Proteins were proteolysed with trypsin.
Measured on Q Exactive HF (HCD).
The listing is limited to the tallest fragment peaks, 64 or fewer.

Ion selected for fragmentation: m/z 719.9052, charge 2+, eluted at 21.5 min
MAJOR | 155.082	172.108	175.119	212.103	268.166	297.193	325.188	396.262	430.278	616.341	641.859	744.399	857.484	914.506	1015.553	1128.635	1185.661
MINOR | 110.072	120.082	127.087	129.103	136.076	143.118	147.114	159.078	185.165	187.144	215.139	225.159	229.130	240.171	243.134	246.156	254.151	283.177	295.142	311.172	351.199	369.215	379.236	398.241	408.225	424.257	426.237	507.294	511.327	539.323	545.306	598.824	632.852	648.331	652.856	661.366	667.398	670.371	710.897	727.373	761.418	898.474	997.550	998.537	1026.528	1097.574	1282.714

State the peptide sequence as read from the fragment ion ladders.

With a charge of 2+, the precursor at m/z 719.9052 amounts to 1437.796 Da as a neutral molecule.

y ions in order from the C-terminus, measured from water plus a proton (19.018):
y1 175.119: +156.101 = R
y2 246.156: +71.037 = A
y4 430.278: +184.122 = a gap (could be A + L/I, in either order)
y5 545.306: +115.028 = D
y6 616.341: +71.035 = A
y7 744.399: +128.058 = Q
y8 857.484: +113.085 = L/I
y9 914.506: +57.022 = G
y10 1015.553: +101.047 = T
y11 1128.635: +113.082 = L/I
y12 1185.661: +57.026 = G
y13 1282.714: +97.053 = P
Delta (MH+ - last y): 156.09 = a gap (could be R, or G + V, in either order)

From the N-terminus, the b series, with one proton (1.007) as its origin:
b ion 254.151: +253.144 = a gap (could be P + R, in either order)
b ion 311.172: +57.021 = G
b ion 424.257: +113.085 = L/I

Result: (156.09 Da)PGLTGLQAD(184.122 Da)AR, incomplete where a mass is shown. Read L as L or I.

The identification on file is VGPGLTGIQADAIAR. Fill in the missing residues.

- VG: calculated 156.090, observed 156.09
- AI: calculated 184.121, observed 184.122
Peptide mass: 1437.794 Da (calculated).

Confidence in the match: high, 99%
What each peak is:
- 1015.553: y10+
- 914.506: y9+
- 744.399: y7+
- 641.859: y13++
- 155.082: GP internal
- 1185.661: y12+
- 430.278: y4+
- 396.262: a5+
- 616.341: y6+
- 857.484: y8+
- 1128.635: y11+
- 175.119: y1+
- 212.103: GPG internal
- 268.166: PGL internal
- 325.188: GPGL internal
- 632.852: y13-H2O++
- 311.172: b4+
- 426.237: PGLTG internal
- 670.371: y14++
- 187.144: LT-CO internal
- 545.306: y5+
- 215.139: LT internal
- 424.257: b5+
- 129.103: a2+
- 246.156: y2+
- 127.087: GP-CO internal
- 369.215: PGLT internal
- 710.897: precursor-H2O++
- 661.366: y14-H2O++
- 283.177: a4+
- 507.294: b6-H2O+
- 727.373: y7-NH3+
- 998.537: y10-NH3+
- 539.323: PGLTGI internal
- 229.130: y2-NH3+
- 1282.714: y13+
- 254.151: b3+
- 997.550: y10-H2O+
- 159.078: TG internal